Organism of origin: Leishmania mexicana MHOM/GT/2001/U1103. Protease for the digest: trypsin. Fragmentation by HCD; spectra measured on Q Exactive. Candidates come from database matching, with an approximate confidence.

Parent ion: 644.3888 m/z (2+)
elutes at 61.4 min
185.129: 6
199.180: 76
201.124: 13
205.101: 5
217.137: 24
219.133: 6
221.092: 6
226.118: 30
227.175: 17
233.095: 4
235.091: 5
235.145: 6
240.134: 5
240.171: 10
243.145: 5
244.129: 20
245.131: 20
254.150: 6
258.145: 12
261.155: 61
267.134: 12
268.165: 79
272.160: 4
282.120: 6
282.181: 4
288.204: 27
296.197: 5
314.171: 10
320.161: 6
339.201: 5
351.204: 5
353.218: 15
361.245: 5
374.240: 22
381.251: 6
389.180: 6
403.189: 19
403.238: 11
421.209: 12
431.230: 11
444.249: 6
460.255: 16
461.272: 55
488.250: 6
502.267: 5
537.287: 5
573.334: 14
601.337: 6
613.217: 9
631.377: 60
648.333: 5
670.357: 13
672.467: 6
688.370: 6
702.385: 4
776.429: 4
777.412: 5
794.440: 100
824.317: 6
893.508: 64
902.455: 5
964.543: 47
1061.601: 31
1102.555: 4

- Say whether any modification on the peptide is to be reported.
  Negative.

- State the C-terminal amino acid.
  That is lysine (K).

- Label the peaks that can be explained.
  199.180 (a2+), 201.124 (int LS), 221.092 (int YG), 227.175 (b2+), 240.134 (int GLS-H2O), 243.145 (y2-H2O+), 244.129 (y2-NH3+), 258.145 (int GLS), 261.155 (y2+), 268.165 (int PAV), 282.181 (int LPA), 320.161 (int VYG), 374.240 (y3+), 381.251 (int LPAV), 421.209 (int YGLS), 431.230 (int PAVY), 444.249 (y4-NH3+), 461.272 (y4+), 488.250 (int PAVYG), 601.337 (int PAVYGL), 631.377 (y6+), 776.429 (y7-H2O+), 777.412 (y7-NH3+), 794.440 (y7+), 893.508 (y8+), 964.543 (y9+), 1061.601 (y10+)

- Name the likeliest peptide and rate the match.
    LLPAVYGLSLNK, very strong, 99%
Looks chimeric with: SGHSDEAGTAMDVVVLTLK (3+), giving 282.120 (b3+), 361.245 (y3+), 613.217 (b6+), 672.467 (y6+)